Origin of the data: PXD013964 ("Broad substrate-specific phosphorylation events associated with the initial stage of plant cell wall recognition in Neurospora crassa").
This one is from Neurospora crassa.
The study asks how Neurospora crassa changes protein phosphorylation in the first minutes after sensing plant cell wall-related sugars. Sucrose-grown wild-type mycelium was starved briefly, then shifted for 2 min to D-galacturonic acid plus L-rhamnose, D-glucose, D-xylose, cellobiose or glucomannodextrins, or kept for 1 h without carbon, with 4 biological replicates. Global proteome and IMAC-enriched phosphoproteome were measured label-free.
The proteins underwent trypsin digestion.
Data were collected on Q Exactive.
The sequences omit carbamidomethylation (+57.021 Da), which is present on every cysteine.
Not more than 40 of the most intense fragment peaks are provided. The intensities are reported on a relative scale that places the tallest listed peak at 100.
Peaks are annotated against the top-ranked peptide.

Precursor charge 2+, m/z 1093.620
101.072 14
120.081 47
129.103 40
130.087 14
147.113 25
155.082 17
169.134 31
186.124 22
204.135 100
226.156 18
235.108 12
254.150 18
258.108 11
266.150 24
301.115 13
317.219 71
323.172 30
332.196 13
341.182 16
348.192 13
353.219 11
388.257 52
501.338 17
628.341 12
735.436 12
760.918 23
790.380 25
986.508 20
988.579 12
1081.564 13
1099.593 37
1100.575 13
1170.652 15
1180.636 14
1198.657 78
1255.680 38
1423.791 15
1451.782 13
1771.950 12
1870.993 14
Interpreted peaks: 147.113 is y1; 204.135 is y2; 317.219 is y3; 388.257 is y4; 501.338 is y5; 735.436 is y7; 988.579 is y10; 258.108 is b3; 790.380 is b7; 986.508 is b9; 1099.593 is b10; 1198.657 is b11; 1255.680 is b12; 628.341 is b12^2+; 1451.782 is b14; 129.103 is y1-H2O; 130.087 is y1-NH3; 186.124 is y2-H2O; 1081.564 is b10-H2O; 1180.636 is b11-H2O; 760.918 is b15-H2O^2+; 155.082 is internal-GP; 235.108 is internal-SF; 254.150 is internal-VGP; 332.196 is internal-FLA; 341.182 is internal-GPVS; 348.192 is internal-SFL; 353.219 is internal-VGPV; 101.072 is immonium Q; 120.081 is immonium F
Proposed sequence: EAGFQTRPVLVGPVSFLALGK
Match probability: 0.99
Elemental formula: C102H164N26O27
Monoisotopic mass: 2185.2259 Da
Intensity explained: 81%
Backbone bonds with an ion: 12 of 20
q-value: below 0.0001
Precursor neutral mass: 2185.225 Da
Order taken from the database: E1-G3, F4-R7, P8-V9, P13-V14, S15-F16